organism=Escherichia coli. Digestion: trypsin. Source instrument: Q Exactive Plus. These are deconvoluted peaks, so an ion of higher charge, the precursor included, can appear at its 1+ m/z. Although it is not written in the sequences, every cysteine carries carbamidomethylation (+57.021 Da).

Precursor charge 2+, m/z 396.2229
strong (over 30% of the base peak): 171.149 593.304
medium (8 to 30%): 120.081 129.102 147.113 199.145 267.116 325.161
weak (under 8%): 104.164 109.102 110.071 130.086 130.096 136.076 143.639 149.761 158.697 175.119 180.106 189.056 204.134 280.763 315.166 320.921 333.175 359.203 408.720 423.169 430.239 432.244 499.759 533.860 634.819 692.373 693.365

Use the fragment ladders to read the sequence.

The precursor's neutral mass is 790.431 Da, given m/z 396.2229 and charge 2+.

The y ladder begins at 19.018 (water plus a proton) and is read from the C-terminus:
y1 175.119: +156.101 = R
y3 359.203: +184.084 = possibly P + S
y4 430.239: +71.036 = A
y5 593.304: +163.065 = Y
y6 692.373: +99.069 = V
From the final y ion to the whole peptide (MH+): 99.07 = V

Result: VVYA<gap 184.084>R, incomplete where a mass is shown.

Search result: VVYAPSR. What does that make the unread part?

Gap 184.084 -> PS (184.085)
The peptide's calculated mass is 790.434 Da.

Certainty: secure
Fragment annotation:
136.076,Y immonium
171.149,a2+
175.119,y1+
199.145,b2+
359.203,y3+
430.239,y4+
593.304,y5+
692.373,y6+